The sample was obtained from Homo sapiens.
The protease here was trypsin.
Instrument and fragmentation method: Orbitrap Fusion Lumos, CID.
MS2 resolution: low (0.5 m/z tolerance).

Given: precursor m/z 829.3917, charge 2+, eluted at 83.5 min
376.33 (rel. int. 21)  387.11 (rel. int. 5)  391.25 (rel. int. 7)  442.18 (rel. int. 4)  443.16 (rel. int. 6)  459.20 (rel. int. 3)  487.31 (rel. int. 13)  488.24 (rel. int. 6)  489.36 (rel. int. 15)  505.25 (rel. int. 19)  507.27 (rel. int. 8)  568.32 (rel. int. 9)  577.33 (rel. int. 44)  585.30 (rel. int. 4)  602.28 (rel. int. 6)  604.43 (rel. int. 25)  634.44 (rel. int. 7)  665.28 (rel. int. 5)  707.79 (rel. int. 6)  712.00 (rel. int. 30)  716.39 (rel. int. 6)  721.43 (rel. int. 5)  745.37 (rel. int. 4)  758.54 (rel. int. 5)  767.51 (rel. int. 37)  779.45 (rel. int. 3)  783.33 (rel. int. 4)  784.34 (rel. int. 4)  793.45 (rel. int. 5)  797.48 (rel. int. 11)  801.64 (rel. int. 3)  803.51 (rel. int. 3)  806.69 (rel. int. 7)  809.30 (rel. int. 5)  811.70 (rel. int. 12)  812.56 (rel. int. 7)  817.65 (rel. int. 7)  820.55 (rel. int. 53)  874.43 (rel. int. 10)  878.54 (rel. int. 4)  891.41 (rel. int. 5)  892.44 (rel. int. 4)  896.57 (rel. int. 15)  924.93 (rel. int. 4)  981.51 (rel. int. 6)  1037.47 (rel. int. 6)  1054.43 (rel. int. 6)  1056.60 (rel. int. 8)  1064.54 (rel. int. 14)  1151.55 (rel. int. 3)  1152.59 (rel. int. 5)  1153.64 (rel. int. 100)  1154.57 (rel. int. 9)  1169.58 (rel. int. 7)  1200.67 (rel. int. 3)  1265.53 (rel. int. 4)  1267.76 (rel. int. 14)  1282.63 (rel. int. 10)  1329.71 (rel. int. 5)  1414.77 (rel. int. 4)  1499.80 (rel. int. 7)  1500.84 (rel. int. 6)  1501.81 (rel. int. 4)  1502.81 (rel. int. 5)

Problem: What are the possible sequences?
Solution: QDFNPC(+57.02)EYDLK(+229.16)
Assignment confidence: very strong

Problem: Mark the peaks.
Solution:
y1+ 376.33
y2+ 489.36
y3+ 604.43
y4+ 767.51
y5+ 896.57
y6+ 1056.60
y7+ 1153.64
y7++ 577.33
y8+ 1267.76
y8++ 634.44
y9+ 1414.77
b3+ 391.25
b4+ 505.25
b5+ 602.28
b7+ 891.41
b8+ 1054.43
b9+ 1169.58
b10+ 1282.63
y5-H2O+ 878.54
y7-H2O++ 568.32
b4-H2O+ 487.31
b5-NH3+ 585.30
b6-NH3+ 745.37
b7-NH3+ 874.43
b8-NH3+ 1037.47
b9-H2O+ 1151.55
b9-NH3+ 1152.59
b10-NH3+ 1265.53
parent-H2O++ 820.55
y7+ M+1 1154.57

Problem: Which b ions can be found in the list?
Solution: b3, b4, b5, b7, b8, b9 and b10.

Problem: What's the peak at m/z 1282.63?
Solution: What appears at m/z 1282.63 is b10+, namely the first 10 residues (QDFNPCEYDL), charge 1+.

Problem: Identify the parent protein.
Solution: Tether containing UBX domain for GLUT4 (ASPSCR1, Q9BZE9), residues 43 to 53.

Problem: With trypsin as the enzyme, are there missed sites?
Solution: No site was missed.